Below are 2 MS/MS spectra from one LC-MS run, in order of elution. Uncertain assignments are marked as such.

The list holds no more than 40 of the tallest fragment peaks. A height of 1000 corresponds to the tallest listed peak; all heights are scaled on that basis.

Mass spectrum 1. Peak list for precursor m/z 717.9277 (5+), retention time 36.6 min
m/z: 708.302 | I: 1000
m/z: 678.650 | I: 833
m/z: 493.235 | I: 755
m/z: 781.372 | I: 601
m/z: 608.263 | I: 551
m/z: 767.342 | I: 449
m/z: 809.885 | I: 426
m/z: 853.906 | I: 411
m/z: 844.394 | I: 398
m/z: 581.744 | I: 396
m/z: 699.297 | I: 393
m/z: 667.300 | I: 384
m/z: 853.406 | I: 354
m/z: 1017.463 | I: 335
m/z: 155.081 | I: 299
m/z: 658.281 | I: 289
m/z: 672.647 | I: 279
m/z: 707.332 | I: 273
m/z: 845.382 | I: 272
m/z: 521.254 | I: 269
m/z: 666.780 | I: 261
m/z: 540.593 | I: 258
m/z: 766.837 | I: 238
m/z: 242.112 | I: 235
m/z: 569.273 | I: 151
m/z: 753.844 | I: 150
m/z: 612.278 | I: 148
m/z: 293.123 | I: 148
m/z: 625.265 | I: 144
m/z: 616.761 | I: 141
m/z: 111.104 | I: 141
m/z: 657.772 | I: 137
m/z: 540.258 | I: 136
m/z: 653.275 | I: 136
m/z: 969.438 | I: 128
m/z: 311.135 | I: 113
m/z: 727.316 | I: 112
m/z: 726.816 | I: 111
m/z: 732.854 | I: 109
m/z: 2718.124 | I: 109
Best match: LSGSGTHSHGN[Deamidated]QSTTVPGSSSGPLQNHQHVDSSSGR, 55% or LSGSGTHSHGNQ[Deamidated]STTVPGSSSGPLQNHQHVDSSSGR, 35%
The site of the modification is ambiguous.
Observed mass: 3584.602 Da
Matched peaks, taking the likeliest candidate: 493.235 = y5+; 608.263 = y6+; 707.332 = y7+; 844.394 = y8+; 612.278 = y11++; 732.854 = y13++; 781.372 = y14++; 521.254 = y14+++; 809.885 = y15++; 540.258 = y15+++; 853.406 = y16++; 569.273 = y16+++; 1017.463 = y20++; 678.650 = y20+++; 727.316 = b15++; 853.906 = b18++; 667.300 = y12-H2O++; 845.382 = b18-NH3++; 155.081 = int PG; 242.112 = int PGS; 540.593 = y15+++ isotope

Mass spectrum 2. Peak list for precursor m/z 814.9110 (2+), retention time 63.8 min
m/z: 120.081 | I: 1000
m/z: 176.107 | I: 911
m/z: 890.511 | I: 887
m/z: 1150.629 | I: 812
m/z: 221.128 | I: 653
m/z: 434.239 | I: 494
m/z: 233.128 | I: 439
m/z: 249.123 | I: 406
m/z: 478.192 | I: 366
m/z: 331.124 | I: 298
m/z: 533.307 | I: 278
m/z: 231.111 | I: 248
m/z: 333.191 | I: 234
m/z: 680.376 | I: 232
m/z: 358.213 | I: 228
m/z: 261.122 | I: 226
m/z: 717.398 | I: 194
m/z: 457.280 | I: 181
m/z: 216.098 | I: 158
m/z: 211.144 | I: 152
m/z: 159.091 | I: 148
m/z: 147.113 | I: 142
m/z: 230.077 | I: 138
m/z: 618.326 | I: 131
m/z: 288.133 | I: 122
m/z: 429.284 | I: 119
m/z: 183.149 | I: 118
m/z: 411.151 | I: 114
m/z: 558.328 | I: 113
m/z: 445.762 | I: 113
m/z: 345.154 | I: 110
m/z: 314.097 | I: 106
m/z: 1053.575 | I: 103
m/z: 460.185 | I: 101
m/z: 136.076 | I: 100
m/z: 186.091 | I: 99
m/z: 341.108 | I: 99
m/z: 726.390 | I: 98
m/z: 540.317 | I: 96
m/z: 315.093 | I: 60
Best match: FTNDPYPLFVTWK selected as M+1, 90%
Matched intensity: 84% | Observed mass: 1627.807 Da (M+1 peak)
Matched peaks: 147.113 = y1+; 333.191 = y2+; 434.239 = y3+; 533.307 = y4+; 680.376 = y5+; 890.511 = y7+; 445.762 = y7++; 1053.575 = y8+; 1150.629 = y9+; 249.123 = b2+; 478.192 = b4+; 231.111 = b2-H2O+; 345.154 = b3-H2O+; 460.185 = b4-H2O+; 221.128 = a2+; 183.149 = int PL-CO; 211.144 = int PL; 216.098 = int TN; 230.077 = int ND; 233.128 = int PY-CO; 261.122 = int PY; 288.133 = int TW; 331.124 = int TND; 358.213 = int PLF; 457.280 = int PLFV; 558.328 = int PLFVT; 618.326 = int PYPLF; 717.398 = int PYPLFV; 120.081 = Imm-F; 136.076 = Imm-Y; 159.091 = Imm-W

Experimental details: The sample comes from Homo sapiens. Digestion protease: trypsin. Method used for fragmentation: HCD.